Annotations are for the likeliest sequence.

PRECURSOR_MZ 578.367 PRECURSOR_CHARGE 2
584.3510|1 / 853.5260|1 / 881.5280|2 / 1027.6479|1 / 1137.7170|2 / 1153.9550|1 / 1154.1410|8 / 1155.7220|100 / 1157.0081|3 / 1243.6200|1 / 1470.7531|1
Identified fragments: 1155.72 is parent, 881.53 is b8, 584.35 is b5, 853.53 is a8
Candidates:
* RISNLPTVKK, probability 0.60

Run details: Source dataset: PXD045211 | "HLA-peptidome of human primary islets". The sample was sourced from Homo sapiens. Recorded for this sample: material: pancreatic islets; clinical group: non-diabetic donor; treatment: none (untreated); extract: HLA class I-bound peptides (W6/32 immunoprecipitation). Digestion: none; peptides measured without protease treatment. The spectra were recorded on timsTOF SCP.